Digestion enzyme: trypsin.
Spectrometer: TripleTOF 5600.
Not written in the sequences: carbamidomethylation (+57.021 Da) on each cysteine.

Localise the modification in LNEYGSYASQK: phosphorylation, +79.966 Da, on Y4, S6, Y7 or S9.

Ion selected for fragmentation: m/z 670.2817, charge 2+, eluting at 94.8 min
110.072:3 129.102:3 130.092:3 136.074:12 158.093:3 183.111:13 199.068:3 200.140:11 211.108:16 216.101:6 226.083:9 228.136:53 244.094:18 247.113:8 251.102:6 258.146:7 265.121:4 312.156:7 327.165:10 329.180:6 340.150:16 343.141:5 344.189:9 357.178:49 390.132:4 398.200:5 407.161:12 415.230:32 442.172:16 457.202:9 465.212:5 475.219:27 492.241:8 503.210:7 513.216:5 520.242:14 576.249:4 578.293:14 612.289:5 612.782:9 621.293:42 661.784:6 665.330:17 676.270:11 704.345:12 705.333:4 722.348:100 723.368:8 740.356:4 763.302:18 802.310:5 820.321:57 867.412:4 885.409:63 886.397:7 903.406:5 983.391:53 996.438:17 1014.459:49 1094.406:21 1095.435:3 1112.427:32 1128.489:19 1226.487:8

Modified at S9: LNEYGSYAS(+79.97)QK. A fit to y3 at 442.172 and y4 at 513.216 is obtained with S9 and not with Y7. A modification at S9 accounts for y3 at 442.172, y4 at 513.216 and y5 at 676.270, whereas one at S6 does not. The ion evidence from y3 at 442.172, y6 at 763.302 and y7 at 820.321 matches a modified S9 and not a modification on Y4.

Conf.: 0.99
Fragment matches: 442.172 y3, 513.216 y4, 676.270 y5, 763.302 y6, 820.321 y7, 983.391 y8, 1112.427 y9, 1226.487 y10, 228.136 b2, 357.178 b3, 520.242 b4, 129.102 y1-H2O, 258.146 y2-NH3, 344.189 y3-H3PO4, 415.230 y4-H3PO4, 578.293 y5-H3PO4, 665.330 y6-H3PO4, 722.348 y7-H3PO4, 802.310 y7-H2O, 885.409 y8-H3PO4, 1014.459 y9-H3PO4, 1094.406 y9-H2O, 1128.489 y10-H3PO4, 211.108 b2-NH3, 340.150 b3-NH3, 503.210 b4-NH3, 200.140 a2, 329.180 a3, 621.293 precursor-H3PO4++, 216.101 int. NE-CO, 226.083 int. NE-H2O, 244.094 int. NE, 251.102 int. SY, 407.161 int. NEY, 136.074 immonium Y